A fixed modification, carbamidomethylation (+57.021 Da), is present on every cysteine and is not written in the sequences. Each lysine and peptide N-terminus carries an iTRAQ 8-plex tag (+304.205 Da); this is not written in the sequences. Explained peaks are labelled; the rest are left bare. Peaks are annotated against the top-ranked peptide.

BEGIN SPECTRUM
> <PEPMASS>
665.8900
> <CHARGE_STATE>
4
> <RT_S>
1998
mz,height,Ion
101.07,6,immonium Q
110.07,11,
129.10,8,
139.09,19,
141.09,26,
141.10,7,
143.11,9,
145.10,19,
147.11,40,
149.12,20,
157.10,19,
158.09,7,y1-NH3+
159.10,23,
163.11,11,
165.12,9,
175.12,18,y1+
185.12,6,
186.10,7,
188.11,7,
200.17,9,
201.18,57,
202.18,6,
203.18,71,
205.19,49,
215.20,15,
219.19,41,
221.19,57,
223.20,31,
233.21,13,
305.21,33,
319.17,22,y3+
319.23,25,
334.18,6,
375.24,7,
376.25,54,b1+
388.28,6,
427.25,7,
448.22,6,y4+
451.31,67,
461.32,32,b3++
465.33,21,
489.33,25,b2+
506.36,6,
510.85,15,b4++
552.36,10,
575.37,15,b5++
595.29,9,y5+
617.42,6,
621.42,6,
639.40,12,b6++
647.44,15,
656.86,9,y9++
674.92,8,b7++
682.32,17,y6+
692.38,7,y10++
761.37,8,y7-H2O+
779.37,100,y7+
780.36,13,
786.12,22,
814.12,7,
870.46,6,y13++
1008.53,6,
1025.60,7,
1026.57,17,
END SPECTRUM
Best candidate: AIKVEQATKPSFESGR
P(correct): 99%
Modified residues: only the fixed ones
Molecular formula: C97[13C]21H198N31[15N]3O34
Calculated monoisotopic mass: 2659.5425 Da
Matched intensity: 30%
Bond coverage: 13 of 15
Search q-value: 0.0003
Species: Capra hircus
Neutral mass: 2659.531 Da
Residues whose order the peaks leave open: T8-K9, S14-G15

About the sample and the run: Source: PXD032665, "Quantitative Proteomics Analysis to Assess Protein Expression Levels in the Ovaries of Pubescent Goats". The sample comes from Capra hircus. Sample conditions: strain: Anhui white goat; material: ovary; itraq mix: prepubertal and pubertal ovaries. The peptides come from proteins digested with trypsin. Acquisition instrument: Q Exactive HF.